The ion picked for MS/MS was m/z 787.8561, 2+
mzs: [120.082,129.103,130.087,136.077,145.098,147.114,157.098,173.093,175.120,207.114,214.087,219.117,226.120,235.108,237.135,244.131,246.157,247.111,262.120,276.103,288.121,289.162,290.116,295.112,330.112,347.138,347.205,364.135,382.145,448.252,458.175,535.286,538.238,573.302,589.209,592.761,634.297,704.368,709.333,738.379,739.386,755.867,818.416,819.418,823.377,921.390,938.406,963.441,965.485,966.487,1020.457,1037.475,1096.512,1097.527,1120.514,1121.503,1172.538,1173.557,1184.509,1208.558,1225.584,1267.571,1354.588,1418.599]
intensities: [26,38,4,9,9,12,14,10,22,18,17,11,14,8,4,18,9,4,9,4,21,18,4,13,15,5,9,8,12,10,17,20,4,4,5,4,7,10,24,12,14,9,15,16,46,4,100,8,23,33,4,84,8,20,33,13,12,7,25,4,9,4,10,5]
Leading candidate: GVSFM[+15.9949]VDNC[+71.0371]STTAR
Match probability: 0.90
PTMs: oxidation on M5 and propionamide on C9
Elemental formula: C63H103N19O24S2
Backbone bonds with an ion: 12 of 13
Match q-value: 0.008
Protein match: Ketol-acid reductoisomerase, chloroplastic (At3g58610, Q05758)
Taxon: Arabidopsis thaliana
Neutral mass: 1573.698 Da
Stretches of unproven order: G1-V2
Labelled peaks: 120.082 imm. F | 129.103 a2 | 145.098 int. TA-CO | 157.098 b2 | 173.093 int. TA | 175.120 y1 | 207.114 int. SF-CO | 219.117 int. M[+15.9949]V-CO | 226.120 b3-H2O | 235.108 int. SF | 244.131 b3 | 246.157 y2 | 247.111 int. M[+15.9949]V | 295.112 int. FM[+15.9949] | 347.205 y3 | 364.135 int. SFM[+15.9949]-H2O | 382.145 int. SFM[+15.9949] | 448.252 y4 | 535.286 y5 | 538.238 b5 | 573.302 b6-CH4SO | 592.761 y10^2 | 709.333 y6 | 823.377 y7 | 938.406 y8 | 1020.457 y9-NH3 | 1037.475 y9 | 1120.514 y10-CH4SO | 1184.509 y10 | 1418.599 y12

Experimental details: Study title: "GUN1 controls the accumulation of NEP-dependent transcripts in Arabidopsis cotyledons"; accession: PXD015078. The biological material was derived from Arabidopsis thaliana. Conditions of this sample: strain: Col-0; genotype: wild type; material: seedlings (cotyledons); treatment: lincomycin; time: 6 days after sowing; extract: soluble protein fraction. The protein sample was treated with trypsin for digestion. The experiment used Q Exactive as its mass spectrometer.